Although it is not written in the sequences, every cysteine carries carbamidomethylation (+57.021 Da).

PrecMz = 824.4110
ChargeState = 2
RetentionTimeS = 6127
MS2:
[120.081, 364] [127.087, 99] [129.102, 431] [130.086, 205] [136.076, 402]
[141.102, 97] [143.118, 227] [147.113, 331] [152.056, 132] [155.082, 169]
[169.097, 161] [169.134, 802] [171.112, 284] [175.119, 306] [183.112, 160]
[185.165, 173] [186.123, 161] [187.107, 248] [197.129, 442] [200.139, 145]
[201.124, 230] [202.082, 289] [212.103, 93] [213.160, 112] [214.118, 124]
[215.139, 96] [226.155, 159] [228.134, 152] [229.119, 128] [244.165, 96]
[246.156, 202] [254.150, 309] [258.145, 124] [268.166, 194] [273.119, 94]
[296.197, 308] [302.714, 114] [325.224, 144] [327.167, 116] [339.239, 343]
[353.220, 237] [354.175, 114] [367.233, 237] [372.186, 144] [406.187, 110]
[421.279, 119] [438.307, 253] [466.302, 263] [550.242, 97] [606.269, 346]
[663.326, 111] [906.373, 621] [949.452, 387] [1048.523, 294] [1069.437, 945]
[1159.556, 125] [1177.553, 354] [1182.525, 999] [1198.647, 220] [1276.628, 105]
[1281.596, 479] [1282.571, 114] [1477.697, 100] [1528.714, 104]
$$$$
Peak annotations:
175.119	y1 +R
246.156	y2 +A
406.187	y3 +C
606.269	y5 +AE
906.373	y8 +GQD
1069.437	y9 +Y
1182.525	y10 +I
1281.596	y11 +V
1477.697	y13 +PV
171.112	b2 +LG
268.166	b3 +P
367.233	b4 +V
466.302	b5 +V
143.118	a2
339.239	a4
438.307	a5
254.150	internal-GPV
296.197	internal-PVV
353.220	internal-GPVV
136.076	imm Y
Top candidate: LGPVVIYGQDAECAR
ID confidence: 0.99
Mods: only the fixed ones
Chemical formula: C71H114N20O23S
Calculated mass: 1646.8086 Da
Mass error: -0.7 ppm
Share of listed intensity explained: 46%
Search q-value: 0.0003
Protein: Large ribosomal subunit protein uL4 (rpl-4, O02056)
Organism: Caenorhabditis elegans
Precursor neutral mass: 1646.807 Da

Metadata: The study covers Caenorhabditis elegans and Homo sapiens. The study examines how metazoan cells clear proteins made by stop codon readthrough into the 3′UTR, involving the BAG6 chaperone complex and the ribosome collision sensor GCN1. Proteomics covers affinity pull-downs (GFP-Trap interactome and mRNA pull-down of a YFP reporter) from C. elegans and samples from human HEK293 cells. Proteolysis was carried out with trypsin. Recorded with HCD fragmentation (instrument: Q Exactive HF).